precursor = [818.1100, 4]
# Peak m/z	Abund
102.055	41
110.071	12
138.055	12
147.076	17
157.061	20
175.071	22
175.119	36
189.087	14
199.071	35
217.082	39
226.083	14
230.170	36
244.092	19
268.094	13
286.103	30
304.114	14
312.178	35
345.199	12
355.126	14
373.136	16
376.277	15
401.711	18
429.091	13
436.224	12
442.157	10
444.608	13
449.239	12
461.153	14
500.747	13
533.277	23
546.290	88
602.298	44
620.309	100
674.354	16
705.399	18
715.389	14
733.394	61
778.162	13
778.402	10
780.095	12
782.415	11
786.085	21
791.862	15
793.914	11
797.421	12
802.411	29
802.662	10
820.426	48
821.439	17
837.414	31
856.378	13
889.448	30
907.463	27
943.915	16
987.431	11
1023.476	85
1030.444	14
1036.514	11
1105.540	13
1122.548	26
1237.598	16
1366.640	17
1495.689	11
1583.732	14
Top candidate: [TMT6plex]-DSTSLSSESSSSSSESEEDVGEYQPHHR (99%)
Calculated monoisotopic mass: 3268.4079 Da | Matched intensity: 75% | Bonds covered: 19 of 27 | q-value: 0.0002 | Protein: Erythrocyte membrane protein band 4.1-like 2 (Epb41l2, A0A0G2K162) | Location: 777-804 | Order taken from the database: S2-T3, S16-E17, E18-D19, G21-E22
Assigned peaks:
mz,ion
620.309,b4
546.290,y4
1023.476,y8
733.394,b5
820.426,b6
602.298,b4-18
102.055,imm E
217.082,int(SE)
175.119,y1
230.170,intact tag
199.071,int(SE-18)
312.178,y2
837.414,y6
286.103,int(SSE-18)
889.448,b7-18
802.411,b6-18
907.463,b7
1122.548,y9
533.277,b3
175.071,int(SS)
157.061,int(SS-18)
705.399,a5
147.076,int(SS-28)
1366.640,y11
674.354,y5
791.862,y13^2+
189.087,int(ST)
461.153,int(SEED)
1030.444,y18^2+
715.389,b5-18
304.114,int(SSE)
1105.540,b9-18
856.378,y14^2+
449.239,y3
110.071,imm H
345.199,b1
1036.514,b8

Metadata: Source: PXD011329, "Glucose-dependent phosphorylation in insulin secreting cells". Material from Rattus norvegicus was analysed. Sample conditions: strain: INS-1E; material: cell lysate; medium: Krebs-Ringer bicarbonate HEPES buffer; extract: TiO2 phosphopeptide-enriched; multiplexed conditions: high glucose 16.7 mM and low glucose 2.5 mM at 5, 30 and 60 min. The peptides result from digestion with trypsin. What were the spectra measured on? LTQ Orbitrap Elite.